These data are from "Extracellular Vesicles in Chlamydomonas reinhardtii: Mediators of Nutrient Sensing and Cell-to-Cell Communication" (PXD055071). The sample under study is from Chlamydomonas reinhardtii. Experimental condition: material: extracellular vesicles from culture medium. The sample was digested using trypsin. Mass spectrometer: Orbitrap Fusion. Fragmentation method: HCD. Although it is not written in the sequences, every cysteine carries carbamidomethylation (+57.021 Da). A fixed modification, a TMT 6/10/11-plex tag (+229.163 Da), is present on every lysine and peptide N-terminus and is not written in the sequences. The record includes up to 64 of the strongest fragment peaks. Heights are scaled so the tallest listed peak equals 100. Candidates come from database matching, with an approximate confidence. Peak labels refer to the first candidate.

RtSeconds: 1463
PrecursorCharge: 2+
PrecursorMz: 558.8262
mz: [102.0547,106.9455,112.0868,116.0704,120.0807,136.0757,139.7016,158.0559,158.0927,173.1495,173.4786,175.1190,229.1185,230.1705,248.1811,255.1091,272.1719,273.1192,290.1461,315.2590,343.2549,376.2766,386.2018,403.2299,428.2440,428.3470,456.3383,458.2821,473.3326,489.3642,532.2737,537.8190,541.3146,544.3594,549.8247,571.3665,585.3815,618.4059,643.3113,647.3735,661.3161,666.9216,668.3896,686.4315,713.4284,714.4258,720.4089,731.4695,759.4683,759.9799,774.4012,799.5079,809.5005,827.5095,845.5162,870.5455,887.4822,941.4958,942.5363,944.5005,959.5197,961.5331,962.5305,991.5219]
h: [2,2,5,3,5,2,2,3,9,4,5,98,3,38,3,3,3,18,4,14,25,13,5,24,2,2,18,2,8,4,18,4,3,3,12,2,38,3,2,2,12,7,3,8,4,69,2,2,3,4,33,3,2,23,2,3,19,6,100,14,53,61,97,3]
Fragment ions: b6 = 942.5363, y1 = 175.1190, b4 = 714.4258, b3 = 585.3815, intact tag = 230.1705, y6 = 774.4012, b1 = 343.2549, y3 = 403.2299, b5 = 827.5095, b2 = 456.3383, y4 = 532.2737, y2-NH3 = 273.1192, a1 = 315.2590, p-H2O^2 = 549.8247, y5 = 661.3161, y1-NH3 = 158.0927, a4 = 686.4315, Imm-R-NH3 = 112.0868, y3-NH3 = 386.2018, y2 = 290.1461, LD internal = 229.1185, Imm-E = 102.0547, b5-H2O = 809.5005, y5-H2O = 643.3113, a2 = 428.3470
Peptide: LLEELDR
Match confidence: secure, 99%
Also possible: none
Molecular formula: C46[13C]4H86N11[15N]O16
Mass error: -1.0 ppm
Backbone bonds with an ion: 6 of 6
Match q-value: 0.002
Protein: Ubiquitin-conjugating enzyme E2 isoform (UBCX, Q8VZX3)
Precursor neutral mass: 1115.638 Da
Order not shown by the fragments: none